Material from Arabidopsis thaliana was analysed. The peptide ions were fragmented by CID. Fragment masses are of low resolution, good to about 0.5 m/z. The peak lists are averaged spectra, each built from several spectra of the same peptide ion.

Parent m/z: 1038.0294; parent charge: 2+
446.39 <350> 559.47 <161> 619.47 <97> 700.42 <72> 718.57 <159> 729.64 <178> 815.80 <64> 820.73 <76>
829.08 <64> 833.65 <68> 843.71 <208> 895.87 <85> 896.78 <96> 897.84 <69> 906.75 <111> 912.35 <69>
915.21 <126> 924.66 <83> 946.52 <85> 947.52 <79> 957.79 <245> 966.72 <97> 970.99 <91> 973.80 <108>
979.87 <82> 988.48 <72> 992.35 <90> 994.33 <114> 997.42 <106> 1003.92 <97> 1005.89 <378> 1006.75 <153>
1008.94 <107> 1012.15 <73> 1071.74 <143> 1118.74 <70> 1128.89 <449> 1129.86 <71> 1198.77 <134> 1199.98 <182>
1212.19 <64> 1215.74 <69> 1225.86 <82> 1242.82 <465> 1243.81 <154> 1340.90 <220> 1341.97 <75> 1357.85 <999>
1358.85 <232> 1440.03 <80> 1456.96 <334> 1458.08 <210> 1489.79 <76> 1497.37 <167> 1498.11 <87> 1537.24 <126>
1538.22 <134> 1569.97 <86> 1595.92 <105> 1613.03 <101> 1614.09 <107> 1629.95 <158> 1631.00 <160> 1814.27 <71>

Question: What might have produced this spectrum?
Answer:
* VFGDSLVDNGNNNGLISIAR (confident)

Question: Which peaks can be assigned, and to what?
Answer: y_13 1357.85, y_12 1242.82, y_11 1128.89, y_4 446.39, y_14 1456.96, y_9 957.79, y_13 isotope 1358.85, y_13-NH3 1340.90, y_14 isotope 1458.08, y_8 843.71, y_7 729.64, y_5 559.47, b_16 isotope 1631.00, b_7 718.57, b_16 1629.95, y_12 isotope 1243.81, y_10 1071.74, y_18++ 915.21, b_6 619.47, y_15 1569.97, y_19-H2O++ 979.87, y_12-NH3 1225.86, y_13-NH3 isotope 1341.97, b_7-H2O 700.42, y_11 isotope 1129.86, b_11 1118.74, b_12-NH3 1215.74, b_8 833.65, y_16++ 829.08

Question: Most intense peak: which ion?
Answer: That peak, m/z 1357.85, is y_13: the last 13 residues (DNGNNNGLISIAR), charge 1+.

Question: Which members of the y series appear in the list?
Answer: y4, y5, y7, y8, y9, y10, y11, y12, y13, y14, y15, y16 and y18.

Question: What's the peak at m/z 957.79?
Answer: m/z 957.79 = y_9; the last 9 residues (NNGLISIAR), charge 1+.